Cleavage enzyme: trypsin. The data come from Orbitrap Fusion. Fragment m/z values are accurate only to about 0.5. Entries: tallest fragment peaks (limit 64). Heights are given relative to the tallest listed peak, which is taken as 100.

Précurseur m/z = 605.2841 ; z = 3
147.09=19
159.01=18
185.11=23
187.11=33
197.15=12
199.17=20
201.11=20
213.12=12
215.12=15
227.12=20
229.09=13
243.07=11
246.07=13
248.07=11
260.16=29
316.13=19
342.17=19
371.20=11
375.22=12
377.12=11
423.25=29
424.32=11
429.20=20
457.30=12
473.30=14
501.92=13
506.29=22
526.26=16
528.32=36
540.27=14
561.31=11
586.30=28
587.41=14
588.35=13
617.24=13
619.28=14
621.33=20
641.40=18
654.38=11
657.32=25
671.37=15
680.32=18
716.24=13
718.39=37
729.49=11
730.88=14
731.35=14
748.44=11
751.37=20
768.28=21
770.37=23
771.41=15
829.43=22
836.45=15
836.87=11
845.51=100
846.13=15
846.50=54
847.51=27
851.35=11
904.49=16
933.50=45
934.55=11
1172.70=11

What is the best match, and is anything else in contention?
1. MNMEDFLSQLEEVTK - secure

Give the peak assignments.
| m/z | ion |
|---|---|
| 933.50 | y8 |
| 718.39 | y6 |
| 506.29 | b4 |
| 829.43 | y7-NH3 |
| 768.28 | b6 |
| 621.33 | b5 |
| 147.09 | y1 |
| 229.09 | b2-NH3 |
| 246.07 | b2 |
| 934.55 | y8+i |
| 377.12 | b3 |
| 248.07 | y2 |

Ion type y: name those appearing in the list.
y1, y2, y6 and y8.